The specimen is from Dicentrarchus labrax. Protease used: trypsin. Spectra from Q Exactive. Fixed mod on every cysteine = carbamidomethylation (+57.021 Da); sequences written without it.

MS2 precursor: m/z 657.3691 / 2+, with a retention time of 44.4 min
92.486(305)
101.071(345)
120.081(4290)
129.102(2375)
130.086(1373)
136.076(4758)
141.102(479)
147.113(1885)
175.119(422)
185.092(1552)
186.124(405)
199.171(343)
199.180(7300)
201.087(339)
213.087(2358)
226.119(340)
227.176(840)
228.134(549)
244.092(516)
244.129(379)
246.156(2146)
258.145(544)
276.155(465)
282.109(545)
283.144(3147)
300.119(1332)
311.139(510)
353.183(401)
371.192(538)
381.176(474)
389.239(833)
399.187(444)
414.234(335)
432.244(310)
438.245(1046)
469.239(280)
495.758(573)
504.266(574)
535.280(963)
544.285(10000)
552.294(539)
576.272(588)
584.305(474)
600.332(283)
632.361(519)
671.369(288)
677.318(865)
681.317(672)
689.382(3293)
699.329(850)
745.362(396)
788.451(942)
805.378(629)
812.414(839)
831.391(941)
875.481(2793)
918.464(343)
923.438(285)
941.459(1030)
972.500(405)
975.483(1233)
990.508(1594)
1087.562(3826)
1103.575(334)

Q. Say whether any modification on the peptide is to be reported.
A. No modifications to list.

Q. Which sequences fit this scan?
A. LIPDSVGKDIEK
Assignment confidence: secure, 99%

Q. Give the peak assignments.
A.
y_1-H2O 129.102
y_1-NH3 130.086
y_1 147.113
internal PD-CO 185.092
internal GK 186.124
a_2 199.180
internal PD 213.087
b_2 227.176
internal KD 244.129
y_2-H2O 258.145
y_2 276.155
internal PDS-H2O 282.109
internal PDS 300.119
y_3 389.239
internal PDSV 399.187
internal GKDI 414.234
y_8++ 438.245
y_9++ 495.758
y_4 504.266
y_10-H2O++ 535.280
y_10++ 544.285
internal PDSVGK 584.305
y_5 632.361
y_6-H2O 671.369
y_6 689.382
y_7 788.451
y_8 875.481
y_9-H2O 972.500
y_9 990.508
y_10 1087.562

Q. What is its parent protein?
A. Small ribosomal subunit protein eS1 (RPS3A, A0A8C4I3I6), residues 188 to 199.

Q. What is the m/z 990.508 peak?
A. Identity of m/z 990.508: y_9 - the last 9 residues (DSVGKDIEK), charge 1+.